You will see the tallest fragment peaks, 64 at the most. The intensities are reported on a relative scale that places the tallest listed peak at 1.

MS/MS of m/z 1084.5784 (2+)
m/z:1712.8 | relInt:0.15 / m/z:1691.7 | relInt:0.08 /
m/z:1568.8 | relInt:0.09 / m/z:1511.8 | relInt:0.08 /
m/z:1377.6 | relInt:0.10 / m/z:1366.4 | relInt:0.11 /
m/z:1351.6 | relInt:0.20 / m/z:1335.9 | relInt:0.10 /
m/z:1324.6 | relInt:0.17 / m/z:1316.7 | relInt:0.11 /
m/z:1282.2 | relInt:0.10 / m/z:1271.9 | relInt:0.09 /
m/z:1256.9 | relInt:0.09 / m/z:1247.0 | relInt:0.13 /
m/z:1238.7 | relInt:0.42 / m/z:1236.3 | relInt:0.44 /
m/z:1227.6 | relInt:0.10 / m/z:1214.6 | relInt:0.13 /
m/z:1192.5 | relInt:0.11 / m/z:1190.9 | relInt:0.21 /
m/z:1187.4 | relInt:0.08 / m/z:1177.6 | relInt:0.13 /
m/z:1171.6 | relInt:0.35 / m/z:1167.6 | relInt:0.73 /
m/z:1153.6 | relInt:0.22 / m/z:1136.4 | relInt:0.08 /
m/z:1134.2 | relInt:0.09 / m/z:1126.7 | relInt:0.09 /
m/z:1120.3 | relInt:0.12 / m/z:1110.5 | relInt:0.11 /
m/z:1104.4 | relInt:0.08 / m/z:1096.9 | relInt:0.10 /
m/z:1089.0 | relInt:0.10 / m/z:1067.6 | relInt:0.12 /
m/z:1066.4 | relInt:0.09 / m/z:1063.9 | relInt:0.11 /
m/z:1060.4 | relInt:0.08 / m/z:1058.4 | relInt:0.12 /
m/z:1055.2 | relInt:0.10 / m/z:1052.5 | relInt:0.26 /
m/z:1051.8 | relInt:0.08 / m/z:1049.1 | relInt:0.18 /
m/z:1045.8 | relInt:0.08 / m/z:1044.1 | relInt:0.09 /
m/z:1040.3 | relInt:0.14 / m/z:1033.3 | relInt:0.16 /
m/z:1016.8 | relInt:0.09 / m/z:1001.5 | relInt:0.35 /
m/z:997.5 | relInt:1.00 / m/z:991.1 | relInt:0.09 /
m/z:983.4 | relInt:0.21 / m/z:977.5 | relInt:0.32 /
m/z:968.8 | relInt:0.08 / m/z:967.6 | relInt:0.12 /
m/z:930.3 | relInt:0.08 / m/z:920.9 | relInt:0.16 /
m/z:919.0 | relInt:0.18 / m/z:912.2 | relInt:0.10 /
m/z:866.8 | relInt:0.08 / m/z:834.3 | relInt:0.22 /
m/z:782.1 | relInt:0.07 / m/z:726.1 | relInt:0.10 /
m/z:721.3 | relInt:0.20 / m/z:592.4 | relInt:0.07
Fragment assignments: y3 592.4 | y4 721.3 | y5 834.3 | y15++ 920.9 | b9 930.3 | y16++ 977.5 | b10-H2O 983.4 | y6 997.5 | b10 1001.5 | b11 1058.4 | y7 1110.5 | b12-H2O 1153.6 | y8 1167.6 | b12 1171.6 | y9 1238.7 | b13-H2O 1316.7 | y10 1351.6 | y11 1511.8 | y12 1568.8 | b16 1691.7 | y14 1712.8
Peptide candidates:
- TLLQGSGC(+57.02)LAGIYLEDTK(+229.16), probability 99%
Mods: carbamidomethylation on C8 and a TMT 6/10/11-plex tag on K18
Elemental formula: C92[13C]4H159N22[15N]O31S
Calculated mass: 2167.1398 Da
Precursor mass error: +1.1 ppm
Share of listed intensity explained: 51%
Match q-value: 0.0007
Protein match: Plectin (PLEC, Q15149)

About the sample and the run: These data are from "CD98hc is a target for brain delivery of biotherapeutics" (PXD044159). Origin (species): Homo sapiens. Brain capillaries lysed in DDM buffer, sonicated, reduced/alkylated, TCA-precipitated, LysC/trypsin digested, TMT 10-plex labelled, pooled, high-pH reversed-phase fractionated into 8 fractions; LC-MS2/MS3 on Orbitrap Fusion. Enzyme: trypsin. Acquisition: CID on Orbitrap Fusion. Fragment m/z values are accurate only to about 0.5.